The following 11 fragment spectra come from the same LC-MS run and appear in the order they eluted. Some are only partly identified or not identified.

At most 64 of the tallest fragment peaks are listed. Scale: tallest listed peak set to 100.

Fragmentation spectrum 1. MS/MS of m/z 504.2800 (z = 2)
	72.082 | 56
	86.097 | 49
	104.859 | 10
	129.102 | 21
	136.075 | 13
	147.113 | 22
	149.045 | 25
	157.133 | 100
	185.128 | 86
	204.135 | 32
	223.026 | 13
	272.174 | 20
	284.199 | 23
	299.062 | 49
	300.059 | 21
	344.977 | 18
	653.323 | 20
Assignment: ALVAGGYQTK
Confidence in the match: high
Calculated monoisotopic mass: 1006.5447 Da
Share of listed intensity explained: 67%
Residues the ladder does not order: A1-L2, G5-T9
Peak labels: 72.082 V immonium, 86.097 L/I immonium, 129.102 y(1)-H2O, 136.075 Y immonium, 147.113 y(1), 157.133 a(2), 185.128 b(2), 284.199 b(3), 653.323 y(6)

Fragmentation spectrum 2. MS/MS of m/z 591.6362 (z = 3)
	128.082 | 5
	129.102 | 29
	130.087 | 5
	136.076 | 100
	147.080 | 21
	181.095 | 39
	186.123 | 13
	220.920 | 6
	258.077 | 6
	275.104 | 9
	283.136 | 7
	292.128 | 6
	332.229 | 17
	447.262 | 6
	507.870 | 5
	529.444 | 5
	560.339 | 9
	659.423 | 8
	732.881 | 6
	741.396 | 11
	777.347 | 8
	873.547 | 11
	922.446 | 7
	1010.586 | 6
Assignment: YQGGDNAGHTIVIDGKK
Confidence in the match: high
Calculated monoisotopic mass: 1771.8853 Da
Share of listed intensity explained: 67%
Residues the ladder does not order: Y1-Q2, G3-G8, T10-V12, G15-K17
Peak labels: 129.102 y(1)-H2O, 130.087 y(1)-NH3, 136.076 Y immonium, 186.123 int GK, 275.104 b(2)-NH3, 292.128 b(2), 332.229 y(3), 447.262 y(4), 560.339 y(5), 732.881 y(15)-NH3++, 741.396 y(15)++, 873.547 y(8), 1010.586 y(9)

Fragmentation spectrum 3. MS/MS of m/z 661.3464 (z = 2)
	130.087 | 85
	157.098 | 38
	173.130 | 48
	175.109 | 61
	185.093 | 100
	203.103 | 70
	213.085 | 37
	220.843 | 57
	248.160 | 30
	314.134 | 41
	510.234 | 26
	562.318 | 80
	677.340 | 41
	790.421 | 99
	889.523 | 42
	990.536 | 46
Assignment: TTETVLDSQVTK
Confidence in the match: very high
Calculated monoisotopic mass: 1320.6773 Da
Share of listed intensity explained: 72%
Residues the ladder does not order: T4-V5, S8-V10, T11-K12
Peak labels: 130.087 y(1)-NH3, 175.109 a(2), 185.093 b(2)-H2O, 203.103 b(2), 248.160 y(2), 314.134 b(3)-H2O, 562.318 y(5), 677.340 y(6), 790.421 y(7), 990.536 y(9)

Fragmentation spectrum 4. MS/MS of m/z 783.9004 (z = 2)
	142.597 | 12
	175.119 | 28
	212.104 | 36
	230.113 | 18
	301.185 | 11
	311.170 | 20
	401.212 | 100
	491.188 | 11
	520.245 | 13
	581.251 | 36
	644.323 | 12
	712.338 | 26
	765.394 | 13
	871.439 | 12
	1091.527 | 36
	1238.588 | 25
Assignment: GATVFGYQVKDPER
Confidence in the match: high
Calculated monoisotopic mass: 1565.7838 Da
Share of listed intensity explained: 58%
Residues the ladder does not order: G1-T3, V4-F5, G6-D11, P12-E13
Peak labels: 175.119 y(1), 212.104 b(3)-H2O, 230.113 b(3), 311.170 b(4)-H2O, 401.212 y(3), 1091.527 y(9)

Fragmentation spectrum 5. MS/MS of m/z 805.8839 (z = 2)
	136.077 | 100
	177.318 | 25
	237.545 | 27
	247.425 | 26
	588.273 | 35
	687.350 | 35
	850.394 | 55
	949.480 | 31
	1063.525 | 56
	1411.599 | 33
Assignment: QAGYQNVYVYSYR
Confidence in the match: high
Calculated monoisotopic mass: 1609.7525 Da
Share of listed intensity explained: 61%
Residues the ladder does not order: Q1-Q5, V7-Y8, Y10-R13
Peak labels: 136.077 Y immonium, 588.273 y(4), 687.350 y(5), 949.480 y(7), 1063.525 y(8)

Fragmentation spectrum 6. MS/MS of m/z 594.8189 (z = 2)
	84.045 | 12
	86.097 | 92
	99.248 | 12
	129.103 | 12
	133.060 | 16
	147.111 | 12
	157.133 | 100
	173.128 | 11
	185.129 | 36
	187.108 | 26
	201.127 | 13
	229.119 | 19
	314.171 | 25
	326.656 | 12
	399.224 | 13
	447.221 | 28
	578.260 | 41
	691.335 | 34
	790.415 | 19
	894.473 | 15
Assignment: AIDVVIMGNEK
Confidence in the match: very high
Calculated monoisotopic mass: 1187.6220 Da
Share of listed intensity explained: 81%
Residues the ladder does not order: A1-I2, D3-V4, G8-E10
Peak labels: 84.045 E-H2O immonium, 86.097 L/I immonium, 129.103 y(1)-H2O, 147.111 y(1), 157.133 a(2), 185.129 b(2), 229.119 int ID, 314.171 int DVV, 399.224 b(4), 447.221 y(4), 578.260 y(5), 691.335 y(6), 790.415 y(7)

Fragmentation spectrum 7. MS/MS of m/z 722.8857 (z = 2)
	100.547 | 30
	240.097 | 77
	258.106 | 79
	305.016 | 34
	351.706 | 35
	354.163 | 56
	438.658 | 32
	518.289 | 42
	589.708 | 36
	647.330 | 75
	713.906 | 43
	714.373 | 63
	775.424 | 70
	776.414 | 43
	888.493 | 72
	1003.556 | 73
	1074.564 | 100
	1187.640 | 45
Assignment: QEIADLKEELTR
Confidence in the match: very high
Calculated monoisotopic mass: 1443.7569 Da
Share of listed intensity explained: 56%
Residues the ladder does not order: Q1-E2, A4-L6, E9-R12
Peak labels: 240.097 b(2)-H2O, 258.106 b(2), 354.163 b(3)-NH3, 518.289 y(4), 647.330 y(5), 714.373 precursor-NH3++, 775.424 y(6), 1074.564 y(9)

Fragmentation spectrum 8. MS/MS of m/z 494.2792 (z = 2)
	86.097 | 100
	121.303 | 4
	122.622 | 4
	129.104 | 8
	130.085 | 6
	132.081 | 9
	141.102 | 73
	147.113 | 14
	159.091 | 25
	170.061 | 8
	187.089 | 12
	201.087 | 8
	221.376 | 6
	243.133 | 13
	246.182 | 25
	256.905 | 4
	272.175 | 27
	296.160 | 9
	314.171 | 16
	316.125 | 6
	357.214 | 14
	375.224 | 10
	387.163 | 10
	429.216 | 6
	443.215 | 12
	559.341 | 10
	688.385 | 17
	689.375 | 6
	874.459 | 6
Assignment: IWEALEVK
Confidence in the match: very high
Calculated monoisotopic mass: 986.5437 Da
Share of listed intensity explained: 69%
Residues the ladder does not order: A4-L5
Peak labels: 86.097 L/I immonium, 129.104 y(1)-H2O, 130.085 y(1)-NH3, 147.113 y(1), 159.091 W immonium, 201.087 int EA, 243.133 int LE, 246.182 y(2), 272.175 a(2), 296.160 int EAL-H2O, 314.171 int EAL, 357.214 y(3)-H2O, 375.224 y(3), 429.216 b(3), 443.215 int EALE, 559.341 y(5), 688.385 y(6), 874.459 y(7)

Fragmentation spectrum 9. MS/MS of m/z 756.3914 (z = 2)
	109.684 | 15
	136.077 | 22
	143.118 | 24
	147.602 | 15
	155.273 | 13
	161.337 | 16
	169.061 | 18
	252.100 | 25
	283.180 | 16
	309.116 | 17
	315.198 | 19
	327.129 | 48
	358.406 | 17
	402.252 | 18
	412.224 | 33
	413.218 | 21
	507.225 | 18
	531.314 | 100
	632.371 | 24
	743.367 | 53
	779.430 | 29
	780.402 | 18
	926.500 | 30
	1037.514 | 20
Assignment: EGTGIQFFTPSVTK
Confidence in the match: high
Calculated monoisotopic mass: 1510.7668 Da
Share of listed intensity explained: 43%
Residues the ladder does not order: E1-Q6, P10-K14
Peak labels: 169.061 b(2)-H2O, 327.129 b(4)-H2O, 531.314 y(5), 632.371 y(6), 779.430 y(7), 926.500 y(8), 1037.514 y(9)-NH3

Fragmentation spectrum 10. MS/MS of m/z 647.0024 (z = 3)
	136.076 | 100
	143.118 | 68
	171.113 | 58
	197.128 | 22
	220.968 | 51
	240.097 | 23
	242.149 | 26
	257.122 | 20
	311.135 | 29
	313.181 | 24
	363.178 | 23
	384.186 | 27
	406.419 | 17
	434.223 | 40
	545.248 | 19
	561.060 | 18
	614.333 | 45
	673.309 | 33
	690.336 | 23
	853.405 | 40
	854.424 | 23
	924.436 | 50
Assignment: AVAAVQQAYLAYQQATDK
Confidence in the match: high
Calculated monoisotopic mass: 1937.9847 Da
Share of listed intensity explained: 64%
Residues the ladder does not order: A1-V2, V5-L10, A15-K18
Peak labels: 136.076 Y immonium, 143.118 a(2), 171.113 b(2), 242.149 b(3), 257.122 int QQ, 313.181 b(4), 434.223 y(4), 545.248 y(5)-NH3, 673.309 y(6)-NH3, 690.336 y(6), 853.405 y(7), 924.436 y(8)

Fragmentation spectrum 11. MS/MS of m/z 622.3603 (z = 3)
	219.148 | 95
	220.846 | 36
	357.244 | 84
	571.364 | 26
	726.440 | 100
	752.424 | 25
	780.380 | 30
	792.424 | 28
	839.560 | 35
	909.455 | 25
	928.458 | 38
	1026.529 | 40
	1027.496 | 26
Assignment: FVSLAHASNVLGVVNPIK
Confidence in the match: low
Peak labels: 219.148 a(2), 357.244 y(3), 726.440 y(7), 909.455 b(9)-H2O, 1026.529 b(10)

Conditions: Species in the dataset: Streptococcus pneumoniae TIGR4 and Streptococcus pneumoniae D39. Recorded for this sample: strain: D39; genotype: wild type; material: cell lysate; extract: size-exclusion fractions 4-5, >10 kDa, SDS-PAGE band. The sample was digested using trypsin. Spectra were acquired on Q Exactive HF.